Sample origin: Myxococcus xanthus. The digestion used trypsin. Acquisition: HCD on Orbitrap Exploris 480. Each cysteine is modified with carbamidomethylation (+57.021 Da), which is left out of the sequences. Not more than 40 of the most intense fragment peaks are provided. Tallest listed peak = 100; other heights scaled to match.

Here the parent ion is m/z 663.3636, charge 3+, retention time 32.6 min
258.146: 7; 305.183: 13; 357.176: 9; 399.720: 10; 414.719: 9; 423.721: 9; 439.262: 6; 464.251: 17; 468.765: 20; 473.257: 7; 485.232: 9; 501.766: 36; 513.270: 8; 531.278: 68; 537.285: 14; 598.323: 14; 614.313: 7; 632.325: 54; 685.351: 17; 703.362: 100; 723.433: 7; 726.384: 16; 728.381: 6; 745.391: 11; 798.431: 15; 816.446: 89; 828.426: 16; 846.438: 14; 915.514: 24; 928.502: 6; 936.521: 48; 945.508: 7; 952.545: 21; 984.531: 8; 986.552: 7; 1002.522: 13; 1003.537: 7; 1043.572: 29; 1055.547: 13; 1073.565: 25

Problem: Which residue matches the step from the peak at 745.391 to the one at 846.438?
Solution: It works out to 101.047, which fits threonine (T) (residue mass 101.048).

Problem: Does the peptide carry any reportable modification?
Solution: No, there is none to report.

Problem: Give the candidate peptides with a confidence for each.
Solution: LQDQLFTVGAVLATPEGTK
Confidence: confident, 99%
Lower-ranked matches: -

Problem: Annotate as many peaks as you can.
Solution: 258.15: int TVG; 305.18: y3; 357.18: b3; 399.72: y8-H2O^2+; 485.23: b4; 513.27: y5-H2O; 531.28: y5; 598.32: b5; 614.31: y6-H2O; 632.33: y6; 685.35: y7-H2O; 703.36: y7; 745.39: b6; 798.43: y8-H2O; 816.45: y8; 828.43: b7-H2O; 846.44: b7; 915.51: y9; 945.51: b8; 986.55: y10; 1002.52: b9; 1043.57: y11; 1055.55: b10-H2O; 1073.57: b10

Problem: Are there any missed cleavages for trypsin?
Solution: None.